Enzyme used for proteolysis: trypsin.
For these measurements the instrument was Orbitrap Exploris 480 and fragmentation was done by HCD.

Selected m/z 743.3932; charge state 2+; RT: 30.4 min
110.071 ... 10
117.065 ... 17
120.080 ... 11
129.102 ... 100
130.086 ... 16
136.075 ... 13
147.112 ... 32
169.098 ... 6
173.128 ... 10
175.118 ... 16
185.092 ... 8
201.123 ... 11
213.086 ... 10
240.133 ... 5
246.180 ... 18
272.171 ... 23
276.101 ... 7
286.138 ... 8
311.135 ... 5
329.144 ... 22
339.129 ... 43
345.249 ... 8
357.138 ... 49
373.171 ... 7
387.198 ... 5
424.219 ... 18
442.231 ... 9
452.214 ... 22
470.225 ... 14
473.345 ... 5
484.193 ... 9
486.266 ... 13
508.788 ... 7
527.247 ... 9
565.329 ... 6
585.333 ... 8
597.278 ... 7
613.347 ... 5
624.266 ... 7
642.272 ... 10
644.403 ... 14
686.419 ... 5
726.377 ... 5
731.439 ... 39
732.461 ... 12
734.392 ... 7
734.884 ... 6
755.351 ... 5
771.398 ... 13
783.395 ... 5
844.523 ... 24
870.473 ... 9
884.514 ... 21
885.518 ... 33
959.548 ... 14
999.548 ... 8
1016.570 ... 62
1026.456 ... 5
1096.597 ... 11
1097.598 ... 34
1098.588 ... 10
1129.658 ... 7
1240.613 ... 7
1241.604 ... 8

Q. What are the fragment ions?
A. y1 +K 147.11, y2 +V 246.18, y3 +V 345.25, y4 +K 473.35, y6 +GN 644.40, y7 +S 731.44, y8 +I 844.52, y9 +D 959.55, y10 +G 1016.57, y10(2+) 508.79, y11 +L 1129.66, y11(2+) 565.33, b2 +[Gln->pyro-Glu]-QT 213.09, b4 +GS 357.14, b5 +L 470.23, b6 +G 527.25, b7 +D 642.27, b8 +I 755.35, b13 1240.61, y1-H2O 129.10, y1-NH3 130.09, y10-NH3 999.55, b4-H2O 339.13, b5-H2O 452.21, b7-H2O 624.27, a2 185.09, a4 329.14, a5 442.23, prec-H2O(2+) 734.39, prec-NH3(2+) 734.88, int. SL-CO 173.13, int. SL 201.12, int. LGD 286.14, int. SLGD 373.17, int. SGNK 387.20

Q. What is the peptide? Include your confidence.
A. [Gln->pyro-Glu]-QTGSLGDISGNKVVK 99%

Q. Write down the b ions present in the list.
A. b2, b4, b5, b6, b7, b8 and b13.

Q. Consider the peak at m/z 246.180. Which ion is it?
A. That peak, m/z 246.180, is y2: the last 2 residues (VK), charge 1+.

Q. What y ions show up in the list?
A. y1, y2, y3, y4, y6, y7, y8, y9, y10 and y11.